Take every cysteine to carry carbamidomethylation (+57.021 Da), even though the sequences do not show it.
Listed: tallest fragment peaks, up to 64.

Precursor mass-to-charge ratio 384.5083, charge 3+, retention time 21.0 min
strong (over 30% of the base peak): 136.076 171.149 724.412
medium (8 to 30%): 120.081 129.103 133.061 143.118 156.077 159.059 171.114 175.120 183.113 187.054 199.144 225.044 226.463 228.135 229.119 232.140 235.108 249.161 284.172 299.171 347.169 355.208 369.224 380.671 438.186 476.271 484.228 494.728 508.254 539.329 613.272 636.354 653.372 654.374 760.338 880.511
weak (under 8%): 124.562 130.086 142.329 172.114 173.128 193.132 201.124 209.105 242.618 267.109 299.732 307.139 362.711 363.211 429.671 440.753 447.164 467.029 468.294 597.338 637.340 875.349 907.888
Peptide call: YLDFEHDGR
Conf.: very strong
Molecular formula: C51H70N14O17
Theoretical neutral mass: 1150.5043 Da
Error: -1.1 ppm
Cleavages seen: 8 of 8
Measured neutral mass: 1150.503 Da
Order not shown by the fragments: none
Fragment matches:
Imm-F	120.081
Imm-Y	136.076
y1	175.120
y2	232.140
y4 2+	242.618
a2	249.161
y5 2+	307.139
y3	347.169
y6 2+	380.671
y7-NH3 2+	429.671
y7 2+	438.186
y4	484.228
y8 2+	494.728
y5	613.272
y6	760.338

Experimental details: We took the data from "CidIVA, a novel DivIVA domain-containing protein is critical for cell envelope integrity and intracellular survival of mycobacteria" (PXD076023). Sample conditions: organism: Mycobacterium smegmatis; material: cell lysate immunoprecipitate; treatment: anti-FLAG pull-down; time: 12 h growth. The peptides result from digestion with trypsin. MS2 spectra: HCD, acquired on orbitrap.